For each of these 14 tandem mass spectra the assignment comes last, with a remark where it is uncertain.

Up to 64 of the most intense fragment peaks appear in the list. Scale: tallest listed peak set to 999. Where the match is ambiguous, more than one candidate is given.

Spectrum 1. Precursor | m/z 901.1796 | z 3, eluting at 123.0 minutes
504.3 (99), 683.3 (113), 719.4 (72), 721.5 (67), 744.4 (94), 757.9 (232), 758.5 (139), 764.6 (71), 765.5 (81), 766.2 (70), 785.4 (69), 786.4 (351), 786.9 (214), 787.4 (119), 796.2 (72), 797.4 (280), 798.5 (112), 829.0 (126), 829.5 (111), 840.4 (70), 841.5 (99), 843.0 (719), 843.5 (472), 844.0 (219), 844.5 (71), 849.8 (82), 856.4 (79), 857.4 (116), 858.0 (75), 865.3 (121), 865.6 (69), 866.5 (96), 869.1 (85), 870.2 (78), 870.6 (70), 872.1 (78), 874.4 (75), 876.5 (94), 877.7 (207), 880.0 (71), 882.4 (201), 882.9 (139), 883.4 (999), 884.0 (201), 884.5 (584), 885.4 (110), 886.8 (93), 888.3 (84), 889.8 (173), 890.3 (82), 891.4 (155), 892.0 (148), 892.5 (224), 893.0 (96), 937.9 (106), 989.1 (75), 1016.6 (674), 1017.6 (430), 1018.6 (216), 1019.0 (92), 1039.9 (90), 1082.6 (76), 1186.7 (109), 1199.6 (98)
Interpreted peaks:
- 719.4: y7
- 1016.6: y10 +PTV
- 1186.7: y12 +GI
- 744.4: y15^2 +EGD
- 757.9: b8^2
- 786.4: b9^2 +G
- 843.0: b10^2 +I
- 891.4: b11^2 +P
- 1199.6: b17^2
- 1017.6: y10 iso1
Match: (+304.21)-IK(+304.21)AEYEGDGIPTVFVAVAGR at M+1
Assignment confidence: 70%
Competing matches: none of these, 30%
Neutral mass: 2700.517 Da (M+1 peak)

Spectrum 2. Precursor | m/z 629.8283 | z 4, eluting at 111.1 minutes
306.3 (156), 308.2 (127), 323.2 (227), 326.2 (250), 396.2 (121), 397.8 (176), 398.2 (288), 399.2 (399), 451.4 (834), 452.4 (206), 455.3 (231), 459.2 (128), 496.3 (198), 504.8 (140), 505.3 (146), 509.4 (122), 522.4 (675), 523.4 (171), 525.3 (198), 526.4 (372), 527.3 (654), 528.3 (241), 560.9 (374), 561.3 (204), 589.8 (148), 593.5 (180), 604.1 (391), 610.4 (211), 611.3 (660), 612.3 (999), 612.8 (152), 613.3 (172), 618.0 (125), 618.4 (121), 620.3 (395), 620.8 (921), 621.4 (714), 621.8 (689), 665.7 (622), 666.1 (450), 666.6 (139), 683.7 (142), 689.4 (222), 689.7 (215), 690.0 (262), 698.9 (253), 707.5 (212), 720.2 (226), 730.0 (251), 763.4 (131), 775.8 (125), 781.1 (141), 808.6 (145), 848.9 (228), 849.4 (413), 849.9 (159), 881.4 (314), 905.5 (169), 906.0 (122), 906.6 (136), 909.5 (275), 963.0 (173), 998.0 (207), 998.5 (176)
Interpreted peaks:
- 451.4: y1 +K(+304.21)
- 522.4: y2 +A
- 909.5: y7
- 698.9: y12^2
- 998.0: b18^2
- 452.4: y1 iso1
- 523.4: y2 iso1
Match: (+304.21)-QSASLQ(+0.98)AQ(+0.98)ISTDAGAATSAK(+304.21)
Assignment confidence: 20%
Competing matches: (+304.21)-Q(+0.98)SASLQAQ(+0.98)ISTDAGAATSAK(+304.21), 5%; none of these, 75%
The site of the modification is ambiguous.
Neutral mass: 2515.284 Da

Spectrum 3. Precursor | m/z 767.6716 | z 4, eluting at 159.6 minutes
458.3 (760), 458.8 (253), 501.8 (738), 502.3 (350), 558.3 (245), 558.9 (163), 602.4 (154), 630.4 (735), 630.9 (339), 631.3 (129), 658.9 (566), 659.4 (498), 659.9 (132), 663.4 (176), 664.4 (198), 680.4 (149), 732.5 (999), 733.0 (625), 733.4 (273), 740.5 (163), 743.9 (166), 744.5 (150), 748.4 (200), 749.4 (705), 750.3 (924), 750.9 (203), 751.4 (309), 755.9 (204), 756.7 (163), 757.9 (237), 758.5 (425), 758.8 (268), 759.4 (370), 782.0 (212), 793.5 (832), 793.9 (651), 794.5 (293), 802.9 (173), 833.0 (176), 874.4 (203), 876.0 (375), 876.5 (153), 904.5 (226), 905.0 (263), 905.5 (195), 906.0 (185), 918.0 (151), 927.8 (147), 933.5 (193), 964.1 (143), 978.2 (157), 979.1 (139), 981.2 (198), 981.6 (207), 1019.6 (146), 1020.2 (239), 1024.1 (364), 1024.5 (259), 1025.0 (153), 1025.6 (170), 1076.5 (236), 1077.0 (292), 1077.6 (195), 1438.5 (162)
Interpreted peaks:
- 458.3: y6^2
- 501.8: y7^2 +S
- 558.3: y8^2 +L
- 630.4: y10^2 +GS
- 658.9: y11^2 +G
- 732.5: y12^2 +F
- 782.0: y13^2 +V
- 680.4: b3 +(+304.21)-LVY
- 876.0: b12^2
- 905.0: b13^2 +G
- 1077.0: b17^2
- 793.5: b11-H2O^2
- 1024.1: b16-H2O^2
Match: (+304.21)-LVYVFSQDFTVFGGSLSGAHAQK(+304.21) at M+1
Assignment confidence: 75%
Competing matches: (+304.21)-LVYVFSQ(+0.98)DFTVFGGSLSGAHAQK(+304.21), 15%
The 1 Da shift has two readings: isotope or deamidation.
Organism: Homo sapiens; Neutral mass: 3066.657 Da (M+1 peak)

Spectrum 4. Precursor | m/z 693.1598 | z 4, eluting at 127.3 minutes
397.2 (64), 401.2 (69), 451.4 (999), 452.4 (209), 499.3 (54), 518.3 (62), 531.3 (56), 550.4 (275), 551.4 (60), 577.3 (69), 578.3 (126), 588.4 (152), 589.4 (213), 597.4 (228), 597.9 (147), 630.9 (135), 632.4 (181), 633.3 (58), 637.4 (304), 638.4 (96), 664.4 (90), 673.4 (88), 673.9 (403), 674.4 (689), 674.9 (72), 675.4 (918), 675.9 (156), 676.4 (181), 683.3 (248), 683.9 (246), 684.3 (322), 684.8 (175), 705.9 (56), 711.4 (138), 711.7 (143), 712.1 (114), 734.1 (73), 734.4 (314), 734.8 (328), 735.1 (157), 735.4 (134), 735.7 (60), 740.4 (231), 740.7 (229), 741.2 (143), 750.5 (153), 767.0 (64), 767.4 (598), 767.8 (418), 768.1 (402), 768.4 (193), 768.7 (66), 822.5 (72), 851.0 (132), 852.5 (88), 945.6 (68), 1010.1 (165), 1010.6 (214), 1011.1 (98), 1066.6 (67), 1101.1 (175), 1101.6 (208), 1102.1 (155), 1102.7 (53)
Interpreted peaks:
- 451.4: y1 +K(+304.21)
- 550.4: y2 +V
- 637.4: y3 +S
- 750.5: y4 +L
- 741.2: y14^3
- 597.4: b5^2
- 852.5: b10^2
- 945.6: b11^2 +W
- 1010.1: b12^2 +E
- 1066.6: b13^2 +L
- 531.3: b2-H2O
- 551.4: y2 iso1
- 638.4: y3 iso1
Match: (+304.21)-M(+15.99)PVIK(+304.21)PDIANWELSVK(+304.21) at M+1
Assignment confidence: 90%
Explained intensity: 21%; Organism: Homo sapiens; Neutral mass: 2768.610 Da (M+1 peak)

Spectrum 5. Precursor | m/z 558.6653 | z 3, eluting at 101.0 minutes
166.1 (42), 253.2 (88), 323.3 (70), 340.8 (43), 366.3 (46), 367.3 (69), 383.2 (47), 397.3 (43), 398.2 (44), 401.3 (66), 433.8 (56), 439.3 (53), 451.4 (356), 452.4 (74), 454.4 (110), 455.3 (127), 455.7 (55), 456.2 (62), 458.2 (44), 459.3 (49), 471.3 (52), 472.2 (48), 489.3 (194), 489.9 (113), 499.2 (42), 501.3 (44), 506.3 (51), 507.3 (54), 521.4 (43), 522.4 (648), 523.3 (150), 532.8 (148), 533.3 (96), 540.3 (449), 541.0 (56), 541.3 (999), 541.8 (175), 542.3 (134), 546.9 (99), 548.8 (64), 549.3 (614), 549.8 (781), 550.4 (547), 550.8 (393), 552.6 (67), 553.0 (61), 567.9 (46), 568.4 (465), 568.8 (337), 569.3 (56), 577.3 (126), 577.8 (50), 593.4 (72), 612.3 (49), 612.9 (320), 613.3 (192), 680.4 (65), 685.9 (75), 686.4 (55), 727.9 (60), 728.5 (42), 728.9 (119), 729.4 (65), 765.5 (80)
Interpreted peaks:
- 451.4: y1 +K(+304.21)
- 546.9: b12^2
Match: LGPALATGNVVVMK(+304.21)
Assignment confidence: 15%
Competing matches: (+304.21)-FTISRENAK(+304.21), 10%; none of these, 75%
Another sequence also explains some of the peaks.
Neutral mass: 1672.974 Da

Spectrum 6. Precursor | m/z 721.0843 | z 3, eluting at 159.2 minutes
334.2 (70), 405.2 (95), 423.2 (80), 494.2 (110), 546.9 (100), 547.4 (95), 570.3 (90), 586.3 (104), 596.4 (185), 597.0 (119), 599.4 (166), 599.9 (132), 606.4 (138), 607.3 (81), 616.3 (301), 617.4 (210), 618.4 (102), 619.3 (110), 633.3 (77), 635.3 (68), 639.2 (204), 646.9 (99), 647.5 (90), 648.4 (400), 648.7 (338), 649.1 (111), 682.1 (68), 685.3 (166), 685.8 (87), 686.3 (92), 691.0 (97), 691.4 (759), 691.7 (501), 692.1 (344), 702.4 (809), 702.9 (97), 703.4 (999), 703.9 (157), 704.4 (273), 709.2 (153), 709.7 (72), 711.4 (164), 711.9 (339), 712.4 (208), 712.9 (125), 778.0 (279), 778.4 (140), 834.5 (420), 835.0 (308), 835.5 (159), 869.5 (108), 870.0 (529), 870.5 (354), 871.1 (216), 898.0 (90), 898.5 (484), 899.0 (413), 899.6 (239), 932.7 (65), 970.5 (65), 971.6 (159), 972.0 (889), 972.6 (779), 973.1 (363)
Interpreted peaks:
- 423.2: y4
- 494.2: y5 +A
- 869.5: y8 +N(+0.98)FL
- 970.5: y9 +T
- 546.9: b4^2
- 596.4: b5^2 +V
- 646.9: b6^2 +T
- 778.0: b8^2 +N(+0.98)F
- 834.5: b9^2 +L
- 870.0: b10^2 +A
- 898.5: b11^2 +G
- 972.0: b12^2 +F
- 405.2: y4-H2O
Match: (+304.21)-LK(+304.21)EIVTN(+0.98)FLAGFEA
Assignment confidence: 95%
Explained intensity: 23%; Organism: Homo sapiens; Neutral mass: 2160.231 Da

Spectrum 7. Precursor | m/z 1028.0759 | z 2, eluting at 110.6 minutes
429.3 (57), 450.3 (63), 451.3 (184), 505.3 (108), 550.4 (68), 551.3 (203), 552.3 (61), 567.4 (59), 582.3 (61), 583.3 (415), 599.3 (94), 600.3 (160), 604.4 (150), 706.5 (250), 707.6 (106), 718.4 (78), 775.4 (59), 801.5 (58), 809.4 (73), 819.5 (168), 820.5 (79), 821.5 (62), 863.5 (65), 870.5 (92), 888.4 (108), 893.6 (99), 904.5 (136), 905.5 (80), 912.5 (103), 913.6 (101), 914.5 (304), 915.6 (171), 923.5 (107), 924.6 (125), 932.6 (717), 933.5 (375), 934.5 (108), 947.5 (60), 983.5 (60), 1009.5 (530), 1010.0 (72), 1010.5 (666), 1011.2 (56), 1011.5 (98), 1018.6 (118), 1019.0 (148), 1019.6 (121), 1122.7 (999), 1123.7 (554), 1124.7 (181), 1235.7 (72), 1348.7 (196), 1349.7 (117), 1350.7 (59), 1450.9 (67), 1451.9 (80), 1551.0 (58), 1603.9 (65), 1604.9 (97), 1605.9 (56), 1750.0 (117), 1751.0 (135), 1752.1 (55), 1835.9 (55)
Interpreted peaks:
- 451.3: y1 +K(+304.21)
- 550.4: y2 +V
- 706.5: y4 +GV
- 821.5: y5 +D
- 1122.7: y8 +PGF
- 1235.7: y9 +I
- 1450.9: y11 +NT
- 775.4: y12^2 +V
- 505.3: b2 +(+304.21)-AE
- 604.4: b3 +V
- 718.4: b4 +N
- 819.5: b5 +T
- 932.6: b6 +I
- 1348.7: b10
- 1603.9: b13 +GVV
- 801.5: b5-H2O
- 914.5: b6-H2O
- 904.5: a6
- 1018.6: precursor-H2O^2
- 707.6: y4 iso1
- 820.5: b5 iso1
- 933.5: b6 iso1
- 1123.7: y8 iso1
- 1349.7: b10 iso1
Match: (+304.21)-AEVNTIPGFDGVVK(+304.21) at M+1
Assignment confidence: 85%
Competing matches: none of these, 15%
Explained intensity: 50%; Organism: Homo sapiens; Neutral mass: 2054.137 Da (M+1 peak)

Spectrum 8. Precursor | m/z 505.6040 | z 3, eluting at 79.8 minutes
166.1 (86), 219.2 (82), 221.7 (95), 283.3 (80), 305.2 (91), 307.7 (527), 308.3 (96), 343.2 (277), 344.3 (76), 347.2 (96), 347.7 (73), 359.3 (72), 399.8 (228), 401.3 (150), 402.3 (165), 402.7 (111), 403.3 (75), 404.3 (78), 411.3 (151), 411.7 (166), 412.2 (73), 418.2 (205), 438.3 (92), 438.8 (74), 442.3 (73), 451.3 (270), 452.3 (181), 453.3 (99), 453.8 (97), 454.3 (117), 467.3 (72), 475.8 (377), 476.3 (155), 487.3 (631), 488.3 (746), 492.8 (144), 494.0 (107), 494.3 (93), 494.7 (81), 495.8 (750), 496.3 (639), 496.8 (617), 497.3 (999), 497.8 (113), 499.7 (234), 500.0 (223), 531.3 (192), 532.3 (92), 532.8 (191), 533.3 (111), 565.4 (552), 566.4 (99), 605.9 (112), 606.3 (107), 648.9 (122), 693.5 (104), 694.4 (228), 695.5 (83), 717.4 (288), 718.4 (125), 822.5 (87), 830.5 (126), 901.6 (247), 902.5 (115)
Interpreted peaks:
- 418.2: y3 +NER
- 531.3: y4 +L
- 717.4: y5 +W
- 359.3: y5^2
- 830.5: y6 +L
- 901.6: y7 +A
- 451.3: y7^2
- 442.3: b1 +(+304.21)-H
- 221.7: b1^2
- 307.7: b3^2 +GN(+0.98)
- 343.2: b4^2 +A
- 399.8: b5^2 +L
- 492.8: b6^2 +W
- 606.3: b8^2 +LN
- 532.3: y4 iso1
- 718.4: y5 iso1
- 902.5: y7 iso1
Match: (+304.21)-HGN(+0.98)ALWLNER
Assignment confidence: 98%
Explained intensity: 24%; Organism: Homo sapiens; Neutral mass: 1513.790 Da

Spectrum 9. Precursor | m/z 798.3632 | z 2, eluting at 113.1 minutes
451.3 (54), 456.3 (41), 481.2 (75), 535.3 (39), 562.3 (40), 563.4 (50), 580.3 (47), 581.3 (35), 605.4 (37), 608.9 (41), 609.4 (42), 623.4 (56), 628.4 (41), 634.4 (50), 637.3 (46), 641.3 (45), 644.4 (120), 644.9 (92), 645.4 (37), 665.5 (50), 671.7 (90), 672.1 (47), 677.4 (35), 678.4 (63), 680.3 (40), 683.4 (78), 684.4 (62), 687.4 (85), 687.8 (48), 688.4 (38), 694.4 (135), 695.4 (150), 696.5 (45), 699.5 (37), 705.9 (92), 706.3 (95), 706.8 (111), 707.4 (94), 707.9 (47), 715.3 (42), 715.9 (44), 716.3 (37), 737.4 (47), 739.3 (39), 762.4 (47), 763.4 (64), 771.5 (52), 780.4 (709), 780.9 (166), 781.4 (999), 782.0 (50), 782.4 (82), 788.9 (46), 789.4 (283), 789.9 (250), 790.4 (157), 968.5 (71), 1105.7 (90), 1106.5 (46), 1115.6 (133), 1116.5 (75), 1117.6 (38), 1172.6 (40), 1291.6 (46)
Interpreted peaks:
- 481.2: y6
- 628.4: y7 +F
- 715.3: y8 +S
- 623.4: b4
- 680.3: b5 +G
- 737.4: b6 +G
- 968.5: b9 +GSS
- 1115.6: b10 +F
- 1172.6: b11 +G
- 605.4: b4-H2O
- 789.4: precursor-H2O^2
- 1116.5: b10 iso1
Match: (+304.21)-GGGFGGGSSFGGGSGF
Assignment confidence: 85%
Competing matches: none of these, 15%
Explained intensity: 15%; Organism: Homo sapiens; Neutral mass: 1594.712 Da

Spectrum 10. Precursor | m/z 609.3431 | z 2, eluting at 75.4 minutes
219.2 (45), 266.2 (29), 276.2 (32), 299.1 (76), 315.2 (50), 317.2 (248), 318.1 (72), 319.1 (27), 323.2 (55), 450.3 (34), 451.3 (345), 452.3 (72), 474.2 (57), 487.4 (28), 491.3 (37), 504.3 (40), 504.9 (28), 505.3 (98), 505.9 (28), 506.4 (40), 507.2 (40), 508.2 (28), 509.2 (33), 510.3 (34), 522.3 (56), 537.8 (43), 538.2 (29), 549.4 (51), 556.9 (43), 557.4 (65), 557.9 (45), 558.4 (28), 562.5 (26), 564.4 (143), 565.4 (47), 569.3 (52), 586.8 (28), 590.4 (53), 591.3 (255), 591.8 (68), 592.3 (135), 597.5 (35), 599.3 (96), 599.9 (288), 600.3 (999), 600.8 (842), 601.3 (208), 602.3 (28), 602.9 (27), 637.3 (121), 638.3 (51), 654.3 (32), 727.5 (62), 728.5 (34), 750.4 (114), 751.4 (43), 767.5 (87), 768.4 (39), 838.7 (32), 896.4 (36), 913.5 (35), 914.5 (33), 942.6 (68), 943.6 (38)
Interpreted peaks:
- 451.3: y1 +K(+304.21)
- 564.4: y2 +I
- 727.5: y3 +Y
- 942.6: y5 +SQ
- 276.2: b2 +QF
- 491.3: b4 +SQ
- 654.3: b5 +Y
- 767.5: b6 +I
- 474.2: b4-NH3
- 637.3: b5-NH3
- 750.4: b6-NH3
- 600.3: precursor-H2O^2
- 452.3: y1 iso1
- 565.4: y2 iso1
- 638.3: b5-NH3 iso1
- 728.5: y3 iso1
- 751.4: b6-NH3 iso1
- 768.4: b6 iso1
- 943.6: y5 iso1
Match: QFSQYIK(+304.21)
Assignment confidence: 90%
Explained intensity: 40%; Organism: Homo sapiens; Neutral mass: 1216.672 Da

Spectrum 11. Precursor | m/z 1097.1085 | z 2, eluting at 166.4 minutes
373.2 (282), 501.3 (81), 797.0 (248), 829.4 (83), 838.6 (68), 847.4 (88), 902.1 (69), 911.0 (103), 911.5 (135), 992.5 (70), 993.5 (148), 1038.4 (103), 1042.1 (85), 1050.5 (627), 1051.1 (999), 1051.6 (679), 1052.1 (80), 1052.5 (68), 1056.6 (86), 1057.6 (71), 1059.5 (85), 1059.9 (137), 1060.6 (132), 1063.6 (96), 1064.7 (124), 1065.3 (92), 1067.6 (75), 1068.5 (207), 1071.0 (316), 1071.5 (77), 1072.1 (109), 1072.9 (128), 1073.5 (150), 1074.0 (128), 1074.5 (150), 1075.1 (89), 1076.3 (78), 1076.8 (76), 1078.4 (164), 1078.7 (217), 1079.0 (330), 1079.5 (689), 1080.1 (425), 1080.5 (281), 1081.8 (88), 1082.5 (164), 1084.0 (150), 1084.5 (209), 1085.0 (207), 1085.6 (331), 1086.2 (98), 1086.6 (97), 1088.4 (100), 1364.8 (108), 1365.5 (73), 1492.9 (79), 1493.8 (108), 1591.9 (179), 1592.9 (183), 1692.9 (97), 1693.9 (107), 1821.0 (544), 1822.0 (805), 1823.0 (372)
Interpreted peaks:
- 373.2: y4
- 501.3: y5 +Q
- 829.4: y8 +QVT
- 1056.6: y10 +NL
- 1050.5: b7
- 1364.8: b10 +SNL
- 1492.9: b11 +Q
- 1591.9: b12 +V
- 1692.9: b13 +T
- 1821.0: b14 +Q
- 1088.4: precursor-H2O^2
- 1057.6: y10 iso1
- 1592.9: b12 iso1
- 1693.9: b13 iso1
Match: (+304.21)-LLDFGSLSNLQVTQPTVG
Assignment confidence: 80%
Competing matches: none of these, 20%
Neutral mass: 2192.202 Da

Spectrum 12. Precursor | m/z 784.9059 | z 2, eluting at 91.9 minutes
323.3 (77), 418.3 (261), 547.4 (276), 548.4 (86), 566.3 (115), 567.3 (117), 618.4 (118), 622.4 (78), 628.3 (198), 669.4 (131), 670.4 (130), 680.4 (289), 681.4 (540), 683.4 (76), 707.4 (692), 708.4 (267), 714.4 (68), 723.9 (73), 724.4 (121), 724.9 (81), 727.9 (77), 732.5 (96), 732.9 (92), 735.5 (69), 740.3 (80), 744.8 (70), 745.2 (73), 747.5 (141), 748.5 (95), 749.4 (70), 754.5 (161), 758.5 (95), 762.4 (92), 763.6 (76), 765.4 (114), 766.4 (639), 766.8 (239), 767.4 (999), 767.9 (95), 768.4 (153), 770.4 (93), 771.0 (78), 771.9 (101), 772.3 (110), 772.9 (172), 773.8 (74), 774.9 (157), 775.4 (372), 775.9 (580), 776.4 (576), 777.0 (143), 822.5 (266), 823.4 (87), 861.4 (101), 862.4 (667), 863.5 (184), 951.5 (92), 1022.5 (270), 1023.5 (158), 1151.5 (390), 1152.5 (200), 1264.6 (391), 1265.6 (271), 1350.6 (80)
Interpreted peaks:
- 707.4: y6
- 822.5: y7 +N(+0.98)
- 951.5: y8 +E
- 1022.5: y9 +A
- 1151.5: y10 +E
- 418.3: b1 +(+304.21)-L
- 547.4: b2 +E
- 618.4: b3 +A
- 747.5: b4 +E
- 862.4: b5 +N(+0.98)
- 775.9: precursor-H2O^2
- 548.4: b2 iso1
- 708.4: y6 iso1
- 823.4: y7 iso1
- 863.5: b5 iso1
- 1023.5: y9 iso1
- 1152.5: y10 iso1
Match: (+304.21)-LEAEN(+0.98)NLAAYR
Assignment confidence: 90%
Explained intensity: 37%; Organism: Homo sapiens; Neutral mass: 1567.797 Da

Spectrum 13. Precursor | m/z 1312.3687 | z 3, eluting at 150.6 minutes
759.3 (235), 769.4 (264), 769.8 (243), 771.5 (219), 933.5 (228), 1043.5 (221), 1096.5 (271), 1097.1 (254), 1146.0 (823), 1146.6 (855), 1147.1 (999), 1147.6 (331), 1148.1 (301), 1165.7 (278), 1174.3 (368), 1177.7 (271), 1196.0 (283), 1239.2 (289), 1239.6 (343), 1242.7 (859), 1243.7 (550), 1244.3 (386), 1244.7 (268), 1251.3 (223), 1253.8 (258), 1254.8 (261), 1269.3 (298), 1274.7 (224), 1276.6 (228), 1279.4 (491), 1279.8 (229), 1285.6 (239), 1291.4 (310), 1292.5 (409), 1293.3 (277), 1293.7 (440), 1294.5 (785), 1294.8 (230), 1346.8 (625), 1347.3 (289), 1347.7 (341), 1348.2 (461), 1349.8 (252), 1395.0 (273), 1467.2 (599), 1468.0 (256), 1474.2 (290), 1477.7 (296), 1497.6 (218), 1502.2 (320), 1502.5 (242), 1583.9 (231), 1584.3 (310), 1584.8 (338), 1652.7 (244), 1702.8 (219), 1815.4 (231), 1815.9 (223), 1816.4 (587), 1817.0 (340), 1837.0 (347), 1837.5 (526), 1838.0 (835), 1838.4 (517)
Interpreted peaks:
- 1477.7: y11
- 1097.1: y17^2
- 1347.3: y22^2
- 1584.3: y26^2
- 1652.7: y27^2 +H
- 1702.8: y28^2 +T
- 769.4: b4
- 1242.7: b8
- 1043.5: b16^2
- 1502.2: b21^2
- 1838.0: b28^2
- 1243.7: b8 iso1
Match: (+304.21)-IITHPNFN(+0.98)GNTLDNDIM(+15.99)LIK(+304.21)LSSPATLNSR
Assignment confidence: 55%
Competing matches: (+304.21)-IITHPNFNGNTLDNDIM(+15.99)LIK(+304.21)LSSPATLN(+0.98)SR, 15%; none of these, 30%
The site of the modification is ambiguous.
Neutral mass: 3934.084 Da

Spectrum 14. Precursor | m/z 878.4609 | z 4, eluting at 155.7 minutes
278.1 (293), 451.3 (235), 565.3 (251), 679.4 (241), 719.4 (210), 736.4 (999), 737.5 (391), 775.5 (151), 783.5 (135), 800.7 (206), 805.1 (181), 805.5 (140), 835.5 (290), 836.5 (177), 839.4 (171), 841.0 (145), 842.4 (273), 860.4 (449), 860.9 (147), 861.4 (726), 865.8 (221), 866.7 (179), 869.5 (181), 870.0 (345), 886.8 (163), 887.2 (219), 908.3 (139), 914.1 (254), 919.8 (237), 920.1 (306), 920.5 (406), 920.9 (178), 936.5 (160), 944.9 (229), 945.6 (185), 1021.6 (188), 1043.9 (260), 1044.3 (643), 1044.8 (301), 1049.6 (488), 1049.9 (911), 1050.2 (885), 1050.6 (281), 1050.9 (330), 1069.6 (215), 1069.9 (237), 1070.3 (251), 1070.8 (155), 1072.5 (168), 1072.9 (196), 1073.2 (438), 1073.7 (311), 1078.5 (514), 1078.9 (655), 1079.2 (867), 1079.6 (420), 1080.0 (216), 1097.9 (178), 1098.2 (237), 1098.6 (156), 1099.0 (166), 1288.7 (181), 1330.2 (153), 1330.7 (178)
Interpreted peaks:
- 451.3: y1 +K(+304.21)
- 565.3: y2 +N
- 679.4: y3 +N
- 736.4: y4 +G
- 835.5: y5 +V
- 936.5: y6 +T
- 1049.6: y7 +L
- 1049.9: y22^3
- 1078.9: y23^3 +S
- 278.1: b2 +NY
- 719.4: y4-NH3
- 1098.6: b9-H2O
- 737.5: y4 iso1
- 836.5: y5 iso1
Match: NYSPYYNTIDDLK(+304.21)DQIVDLTVGNNK(+304.21)
Assignment confidence: 90%
Explained intensity: 28%; Organism: Homo sapiens; Neutral mass: 3509.814 Da

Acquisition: The sample material stems from Homo sapiens. Conditions of this sample: material: brain frontal lobe extract; clinical group: non-dementia postmortem; extract: streptavidin affinity capture eluate with biotinylated somatostatin peptide baits; mixed baits: SST28, SST14, SST14Δ7–10 control. Protease: trypsin. These are CID spectra acquired on Orbitrap Fusion ETD. Expect fragment mass errors of up to 0.5 m/z.